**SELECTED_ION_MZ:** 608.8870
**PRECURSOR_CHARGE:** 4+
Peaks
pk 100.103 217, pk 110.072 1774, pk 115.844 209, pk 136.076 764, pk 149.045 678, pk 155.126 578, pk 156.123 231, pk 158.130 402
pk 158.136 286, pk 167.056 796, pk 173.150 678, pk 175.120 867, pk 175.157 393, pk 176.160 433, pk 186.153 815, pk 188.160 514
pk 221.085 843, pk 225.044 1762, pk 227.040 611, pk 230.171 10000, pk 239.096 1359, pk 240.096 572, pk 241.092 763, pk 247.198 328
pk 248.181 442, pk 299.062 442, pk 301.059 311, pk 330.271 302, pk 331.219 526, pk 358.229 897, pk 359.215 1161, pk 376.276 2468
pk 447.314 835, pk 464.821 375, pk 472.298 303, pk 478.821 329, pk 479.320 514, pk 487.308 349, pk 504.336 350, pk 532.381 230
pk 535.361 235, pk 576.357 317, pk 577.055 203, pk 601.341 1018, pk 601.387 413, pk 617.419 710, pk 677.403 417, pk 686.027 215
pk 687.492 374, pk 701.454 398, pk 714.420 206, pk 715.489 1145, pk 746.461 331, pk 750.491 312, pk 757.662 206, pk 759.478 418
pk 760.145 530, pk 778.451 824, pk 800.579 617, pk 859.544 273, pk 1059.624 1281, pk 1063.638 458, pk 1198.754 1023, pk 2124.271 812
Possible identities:
- [+229.1629]-QK[+229.1629]LQLEK[+229.1629]VTTEAK[+229.1629] | confident, 99%
Elemental formula: C98[13C]16H198N22[15N]4O30 | Explained intensity: 40% | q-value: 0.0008 | Precursor neutral mass: 2431.519 Da
Interpreted peaks:
230.171: cleaved tag
376.276: y1
715.489: b2
1198.754: b6
358.229: b1
447.314: y2
778.451: y5
800.579: a3
677.403: y4
687.492: a2
478.821: b4^2
576.357: y3
535.361: b5^2

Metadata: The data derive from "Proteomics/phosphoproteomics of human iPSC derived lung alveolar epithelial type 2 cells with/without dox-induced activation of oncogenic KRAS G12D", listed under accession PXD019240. The sample is from Homo sapiens. Recorded for this sample: strain: iPSC line with NKX2-1 GFP and SFTPC tdTomato reporters; material: iPSC-derived alveolar epithelial type 2 cells; genotype: doxycycline-inducible KRAS G12D in AAVS1; extract: whole proteome; tmt mix: doxycycline vs vehicle. Proteins were digested with trypsin. For these measurements the instrument was Q Exactive HF-X. The peak lists were processed by MaxQuant, which moves fragments of known charge to their 1+ m/z.